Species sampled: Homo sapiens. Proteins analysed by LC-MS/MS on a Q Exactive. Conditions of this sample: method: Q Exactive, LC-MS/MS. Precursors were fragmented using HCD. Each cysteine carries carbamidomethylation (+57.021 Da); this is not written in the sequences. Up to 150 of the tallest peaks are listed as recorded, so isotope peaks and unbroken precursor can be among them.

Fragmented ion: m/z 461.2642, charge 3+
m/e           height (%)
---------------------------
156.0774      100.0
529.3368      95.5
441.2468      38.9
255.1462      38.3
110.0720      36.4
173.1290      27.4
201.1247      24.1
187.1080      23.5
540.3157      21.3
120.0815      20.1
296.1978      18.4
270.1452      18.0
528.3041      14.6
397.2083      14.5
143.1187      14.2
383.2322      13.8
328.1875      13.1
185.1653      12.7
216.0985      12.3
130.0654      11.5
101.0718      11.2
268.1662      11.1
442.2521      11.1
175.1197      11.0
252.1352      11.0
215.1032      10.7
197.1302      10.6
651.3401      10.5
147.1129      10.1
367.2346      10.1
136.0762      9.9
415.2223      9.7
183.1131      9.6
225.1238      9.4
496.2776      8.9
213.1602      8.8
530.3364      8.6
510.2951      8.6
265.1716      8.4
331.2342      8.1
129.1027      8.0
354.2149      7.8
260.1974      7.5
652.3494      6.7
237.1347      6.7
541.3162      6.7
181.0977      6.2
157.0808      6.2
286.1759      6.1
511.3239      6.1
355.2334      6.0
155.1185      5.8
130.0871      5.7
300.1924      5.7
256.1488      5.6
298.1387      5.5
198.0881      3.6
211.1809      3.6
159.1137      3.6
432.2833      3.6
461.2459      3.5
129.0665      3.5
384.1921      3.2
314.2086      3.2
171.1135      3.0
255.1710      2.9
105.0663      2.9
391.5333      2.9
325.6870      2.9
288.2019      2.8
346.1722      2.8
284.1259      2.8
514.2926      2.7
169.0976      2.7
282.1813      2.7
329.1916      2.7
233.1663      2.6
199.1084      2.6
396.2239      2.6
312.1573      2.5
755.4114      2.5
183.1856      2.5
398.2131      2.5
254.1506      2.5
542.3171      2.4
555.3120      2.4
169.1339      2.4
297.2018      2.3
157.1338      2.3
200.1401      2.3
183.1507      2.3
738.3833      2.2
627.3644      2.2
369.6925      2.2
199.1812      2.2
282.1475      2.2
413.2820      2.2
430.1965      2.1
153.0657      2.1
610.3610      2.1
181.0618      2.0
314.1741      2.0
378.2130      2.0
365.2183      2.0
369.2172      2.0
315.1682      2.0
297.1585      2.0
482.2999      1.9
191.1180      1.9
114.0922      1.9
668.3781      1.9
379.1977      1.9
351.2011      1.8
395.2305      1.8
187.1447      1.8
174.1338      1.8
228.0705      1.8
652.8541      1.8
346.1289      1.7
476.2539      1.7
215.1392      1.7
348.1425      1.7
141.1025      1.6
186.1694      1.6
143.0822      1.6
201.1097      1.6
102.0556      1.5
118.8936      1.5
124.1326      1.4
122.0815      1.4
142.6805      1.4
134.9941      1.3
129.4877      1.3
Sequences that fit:
1. LSLVDVSQVSVVH	99%
Elemental formula: C61H104N16O20; Monoisotopic mass: 1380.7613 Da; Error: +6.9 ppm; Protein match: SPRY domain-containing protein 4 (SPRYD4, Q8WW59); Organism: Homo sapiens; Neutral mass: 1380.771 Da; Residues whose order the peaks leave open: L1-S2
Annotated peaks: {"156.0774": "y1", "441.2468": "y4", "255.1462": "y2", "110.0720": "imm. H", "173.1290": "a2", "201.1247": "b2", "540.3157": "y5", "296.1978": "b3-H2O", "528.3041": "b5", "328.1875": "int(LVD)", "101.0718": "imm. Q", "268.1662": "int(VSV-H2O)", "442.2521": "y4 iso1", "415.2223": "int(SLVD)", "183.1131": "b2-H2O", "510.2951": "b5-H2O", "354.2149": "y3", "237.1347": "y2-H2O", "541.3162": "y5 iso1", "157.0808": "y1 iso1", "286.1759": "int(VSV)", "300.1924": "int(SLV)", "256.1488": "y2 iso1", "314.2086": "b3", "325.6870": "y6-H2O(2+)", "282.1813": "int(SLV-H2O)", "329.1916": "int(LVD) iso1", "755.4114": "y7", "542.3171": "y5 iso2", "297.2018": "b3-H2O iso1", "738.3833": "y7-NH3", "369.6925": "y7-NH3(2+)", "413.2820": "b4", "430.1965": "int(DVSQ)", "314.1741": "int(VDV)", "315.1682": "int(VSQ)", "297.1585": "int(VSQ-H2O)", "668.3781": "y6", "174.1338": "a2 iso1", "476.2539": "y9-H2O(2+)"}